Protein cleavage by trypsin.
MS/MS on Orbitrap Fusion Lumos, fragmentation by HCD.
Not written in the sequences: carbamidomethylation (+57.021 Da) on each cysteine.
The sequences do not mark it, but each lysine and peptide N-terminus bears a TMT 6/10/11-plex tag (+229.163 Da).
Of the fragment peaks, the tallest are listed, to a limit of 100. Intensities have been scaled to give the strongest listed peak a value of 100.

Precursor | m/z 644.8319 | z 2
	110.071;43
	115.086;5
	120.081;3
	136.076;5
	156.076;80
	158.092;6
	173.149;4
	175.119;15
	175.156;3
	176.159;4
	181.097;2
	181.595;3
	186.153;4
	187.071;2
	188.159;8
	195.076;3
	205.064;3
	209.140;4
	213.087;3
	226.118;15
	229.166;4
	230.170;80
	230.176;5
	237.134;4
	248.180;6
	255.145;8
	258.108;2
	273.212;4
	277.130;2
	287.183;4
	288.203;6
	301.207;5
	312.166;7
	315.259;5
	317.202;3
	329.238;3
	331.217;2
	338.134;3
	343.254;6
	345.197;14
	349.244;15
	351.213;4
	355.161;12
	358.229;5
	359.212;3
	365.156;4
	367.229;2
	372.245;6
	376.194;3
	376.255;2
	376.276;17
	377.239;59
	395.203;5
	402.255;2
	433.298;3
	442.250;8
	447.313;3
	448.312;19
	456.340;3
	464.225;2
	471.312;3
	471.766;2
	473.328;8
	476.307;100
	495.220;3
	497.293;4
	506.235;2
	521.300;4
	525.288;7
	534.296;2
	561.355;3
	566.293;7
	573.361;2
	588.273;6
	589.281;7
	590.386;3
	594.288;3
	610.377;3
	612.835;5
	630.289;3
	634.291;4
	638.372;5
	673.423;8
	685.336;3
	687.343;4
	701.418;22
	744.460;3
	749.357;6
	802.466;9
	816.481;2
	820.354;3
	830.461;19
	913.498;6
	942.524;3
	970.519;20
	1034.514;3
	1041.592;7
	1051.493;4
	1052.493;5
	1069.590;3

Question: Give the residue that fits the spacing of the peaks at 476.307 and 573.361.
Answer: Gap 97.054: proline (P), residue mass 97.053.

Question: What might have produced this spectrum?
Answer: FVPQEM(ox)GVH, near certain, 99%

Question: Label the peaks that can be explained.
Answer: 156.076 -> y(1) | 255.145 -> y(2) | 312.166 -> y(3) | 377.239 -> b(1) | 476.307 -> b(2) | 573.361 -> b(3) | 701.418 -> b(4) | 830.461 -> b(5) | 1034.514 -> b(7) | 237.134 -> y(2)-H2O | 395.203 -> y(4)-CH4SO | 749.357 -> y(7)-CH4SO | 913.498 -> b(6)-CH4SO | 970.519 -> b(7)-CH4SO | 1069.590 -> b(8)-CH4SO | 349.244 -> a(1) | 448.312 -> a(2) | 673.423 -> a(4) | 802.466 -> a(5) | 612.835 -> prec-CH4SO(2+) | 205.064 -> int M(ox)G | 226.118 -> int PQ | 258.108 -> int QE | 355.161 -> int PQE | 110.071 -> H immonium | 120.081 -> F immonium | 230.170 -> intact tag

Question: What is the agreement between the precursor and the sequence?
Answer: The m/z should be 644.8315 in theory, so the error is +0.6 ppm.